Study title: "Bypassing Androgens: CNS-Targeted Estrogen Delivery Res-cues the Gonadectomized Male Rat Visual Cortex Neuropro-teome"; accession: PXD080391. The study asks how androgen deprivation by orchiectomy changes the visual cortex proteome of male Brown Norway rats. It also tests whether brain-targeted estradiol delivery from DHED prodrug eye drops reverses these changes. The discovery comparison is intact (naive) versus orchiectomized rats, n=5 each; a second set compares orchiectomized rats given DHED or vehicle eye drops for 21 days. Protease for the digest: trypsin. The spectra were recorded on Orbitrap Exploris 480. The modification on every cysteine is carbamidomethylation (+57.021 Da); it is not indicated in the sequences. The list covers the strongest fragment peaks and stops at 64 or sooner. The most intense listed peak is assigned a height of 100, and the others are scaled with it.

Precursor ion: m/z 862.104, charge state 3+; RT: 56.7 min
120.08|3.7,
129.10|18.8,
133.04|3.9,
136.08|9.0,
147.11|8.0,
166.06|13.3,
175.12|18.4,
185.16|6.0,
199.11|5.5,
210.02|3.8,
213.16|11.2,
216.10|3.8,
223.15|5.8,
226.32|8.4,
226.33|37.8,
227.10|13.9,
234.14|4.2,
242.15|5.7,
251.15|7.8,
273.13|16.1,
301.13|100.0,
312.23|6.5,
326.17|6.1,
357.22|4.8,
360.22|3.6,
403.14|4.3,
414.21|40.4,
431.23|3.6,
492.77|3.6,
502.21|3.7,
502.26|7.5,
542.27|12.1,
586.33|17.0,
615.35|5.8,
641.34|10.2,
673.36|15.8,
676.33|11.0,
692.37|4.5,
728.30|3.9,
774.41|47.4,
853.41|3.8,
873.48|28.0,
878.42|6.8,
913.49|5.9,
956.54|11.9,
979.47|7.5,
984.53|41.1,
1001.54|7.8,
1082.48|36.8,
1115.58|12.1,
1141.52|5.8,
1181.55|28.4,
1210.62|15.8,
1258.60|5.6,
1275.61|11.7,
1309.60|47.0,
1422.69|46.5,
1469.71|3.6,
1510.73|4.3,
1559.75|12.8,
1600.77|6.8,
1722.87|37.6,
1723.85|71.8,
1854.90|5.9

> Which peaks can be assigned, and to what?
mz,ion
175.12,y(1) +R
586.33,y(5)
673.36,y(6) +S
774.41,y(7) +T
873.48,y(8) +V
1001.54,y(9) +Q
1115.58,y(10) +N
1275.61,y(11) +C
1600.77,y(14) +PEV
357.22,b(3) +LSR
913.49,b(9)
984.53,b(10) +A
492.77,b(10)^2
1210.62,b(12) +PE
1469.71,b(14) +VC
956.54,a(10)
242.15,LGA internal
326.17,PEV internal
403.14,CNQ internal
502.21,VCNQ internal
728.30,PEVCNQ internal
133.04,imm C(cam)

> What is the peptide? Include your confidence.
LSRPGMTLGAPEVCNQVTSPQSVR
Confidence in the match: 0.99
Next best: none close